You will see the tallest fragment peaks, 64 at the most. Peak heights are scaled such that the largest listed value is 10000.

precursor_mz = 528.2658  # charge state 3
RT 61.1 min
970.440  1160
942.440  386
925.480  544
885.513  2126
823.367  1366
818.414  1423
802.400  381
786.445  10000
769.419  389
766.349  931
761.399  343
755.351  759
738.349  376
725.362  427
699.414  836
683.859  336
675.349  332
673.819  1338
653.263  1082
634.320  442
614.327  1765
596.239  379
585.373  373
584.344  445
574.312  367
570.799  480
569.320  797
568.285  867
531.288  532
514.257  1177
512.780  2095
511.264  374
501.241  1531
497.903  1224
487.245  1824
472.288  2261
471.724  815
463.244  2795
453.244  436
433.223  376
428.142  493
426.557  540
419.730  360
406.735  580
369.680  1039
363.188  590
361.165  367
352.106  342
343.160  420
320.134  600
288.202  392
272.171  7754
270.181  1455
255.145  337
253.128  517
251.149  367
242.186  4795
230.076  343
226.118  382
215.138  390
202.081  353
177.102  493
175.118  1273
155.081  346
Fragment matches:
m/z 175.118: y1
m/z 288.202: y2
m/z 363.188: y5++
m/z 419.730: y6++
m/z 428.142: b4-H2O
m/z 463.244: y7++
m/z 512.780: y8++
m/z 514.257: y4-NH3
m/z 531.288: y4
m/z 569.320: y9++
m/z 675.349: y11-NH3++
m/z 683.859: y11++
m/z 725.362: y5
m/z 925.480: y7
Proposed sequence: ESDNLVSLH(+57.02)DQIR, fairly high, 90%
Mods: carbamidomethylation on H9
Formula: C65H107N21O25
Calculated mass: 1581.7747 Da
Precursor error: +0.6 ppm
Matched intensity: 17%
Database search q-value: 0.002
Precursor neutral mass: 1581.776 Da
Residues whose order the peaks leave open: E1-S2, D3-N4, D10-Q11

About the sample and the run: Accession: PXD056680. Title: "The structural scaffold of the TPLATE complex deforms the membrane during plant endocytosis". The origin of the sample is Arabidopsis thaliana. Peptides were generated by digestion with trypsin.